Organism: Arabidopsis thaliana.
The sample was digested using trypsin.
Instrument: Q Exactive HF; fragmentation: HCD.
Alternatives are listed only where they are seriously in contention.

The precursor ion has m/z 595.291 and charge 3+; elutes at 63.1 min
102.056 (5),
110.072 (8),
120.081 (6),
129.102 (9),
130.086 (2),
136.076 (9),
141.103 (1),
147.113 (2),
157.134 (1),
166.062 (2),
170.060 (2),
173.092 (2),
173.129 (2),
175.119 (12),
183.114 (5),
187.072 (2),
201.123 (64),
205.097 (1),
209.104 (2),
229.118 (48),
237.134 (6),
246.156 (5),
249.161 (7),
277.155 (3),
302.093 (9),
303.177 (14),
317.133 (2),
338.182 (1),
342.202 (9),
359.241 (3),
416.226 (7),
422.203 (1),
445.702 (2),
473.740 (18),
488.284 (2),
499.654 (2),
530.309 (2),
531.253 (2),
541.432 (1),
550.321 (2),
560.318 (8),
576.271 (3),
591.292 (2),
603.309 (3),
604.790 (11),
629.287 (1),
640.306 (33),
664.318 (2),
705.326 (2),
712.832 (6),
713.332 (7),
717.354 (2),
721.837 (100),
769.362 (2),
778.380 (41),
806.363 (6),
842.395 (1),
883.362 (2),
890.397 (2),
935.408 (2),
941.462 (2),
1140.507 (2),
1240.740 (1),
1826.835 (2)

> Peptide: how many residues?
Peptide length = 14 residues.

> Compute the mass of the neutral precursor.
From (m/z − 1.00728) × 3 we get 1782.851 Da.

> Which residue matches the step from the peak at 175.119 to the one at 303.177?
They sit 128.058 apart, and that matches glutamine (Q) (residue mass 128.059).

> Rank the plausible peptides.
DLIYAFDDRDKEQR
Confidence: 99%

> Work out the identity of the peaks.
m/z 102.056: imm(E)
m/z 120.081: imm(F)
m/z 136.076: imm(Y)
m/z 175.119: y1
m/z 201.123: a2
m/z 229.118: b2
m/z 249.161: IY-28 internal
m/z 277.155: IY internal
m/z 303.177: y2
m/z 342.202: b3
m/z 416.226: y6^2
m/z 473.740: y7^2
m/z 531.253: y8^2
m/z 560.318: y4
m/z 604.790: y9^2
m/z 640.306: y10^2
m/z 712.832: y11-18^2
m/z 713.332: y11-18^2 13C
m/z 721.837: y11^2
m/z 778.380: y12^2
m/z 935.408: b8-18

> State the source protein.
Structural maintenance of chromosomes protein 1 (SMC1, Q6Q1P4), residues 70 to 83; the same sequence is also encoded elsewhere (other genes: 3).

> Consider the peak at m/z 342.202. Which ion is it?
The peak at m/z 342.202 is assigned to b3, which represents the first 3 residues (DLI), charge 1+.

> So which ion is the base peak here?
At m/z 721.837 the ion is y11^2, which denotes the last 11 residues (YAFDDRDKEQR), charge 2+.

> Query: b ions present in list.
b2 and b3.